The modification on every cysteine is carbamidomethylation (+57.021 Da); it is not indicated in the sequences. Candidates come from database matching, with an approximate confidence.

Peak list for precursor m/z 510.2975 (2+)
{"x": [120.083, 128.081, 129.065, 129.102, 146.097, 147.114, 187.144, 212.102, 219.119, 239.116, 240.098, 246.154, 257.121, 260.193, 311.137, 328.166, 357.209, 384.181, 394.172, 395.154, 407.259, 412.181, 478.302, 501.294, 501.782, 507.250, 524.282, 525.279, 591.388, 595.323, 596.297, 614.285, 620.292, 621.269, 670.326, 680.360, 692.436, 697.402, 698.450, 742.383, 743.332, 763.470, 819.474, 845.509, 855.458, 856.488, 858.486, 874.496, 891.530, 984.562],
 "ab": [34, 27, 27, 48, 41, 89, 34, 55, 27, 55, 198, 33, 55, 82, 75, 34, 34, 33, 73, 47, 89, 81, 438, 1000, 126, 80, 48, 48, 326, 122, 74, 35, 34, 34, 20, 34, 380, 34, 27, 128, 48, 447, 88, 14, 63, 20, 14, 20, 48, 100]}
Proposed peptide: QQATIAFLK
Probability: 0.99
Monoisotopic mass: 1018.5811 Da; Bond coverage: 8 of 8; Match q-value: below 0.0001; Protein's organism: Sus scrofa; Residues whose order the peaks leave open: none
Annotation: [(501.294, "prec-H2O²⁺"), (763.470, "y7"), (478.302, "y4"), (692.436, "y6"), (591.388, "y5"), (240.098, "b2-NH3"), (742.383, "b7-H2O"), (501.782, "prec-NH3²⁺"), (595.323, "b6-H2O"), (407.259, "y3"), (147.114, "y1"), (260.193, "y2"), (412.181, "b4-NH3"), (311.137, "b3-NH3"), (596.297, "b6-NH3"), (855.458, "b8-H2O"), (239.116, "b2-H2O"), (257.121, "b2"), (891.530, "y8"), (129.102, "y1-H2O"), (524.282, "b5-H2O"), (328.166, "b3"), (120.083, "F immonium"), (874.496, "y8-NH3")]

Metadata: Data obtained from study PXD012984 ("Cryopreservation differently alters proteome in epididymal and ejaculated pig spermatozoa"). Sample: Sus scrofa domesticus. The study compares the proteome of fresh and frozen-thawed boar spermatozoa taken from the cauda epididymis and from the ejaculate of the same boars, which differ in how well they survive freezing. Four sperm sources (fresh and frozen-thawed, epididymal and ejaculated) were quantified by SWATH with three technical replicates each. Recorded for this sample: material: spermatozoa. The protease here was trypsin. The instrument was TripleTOF 5600.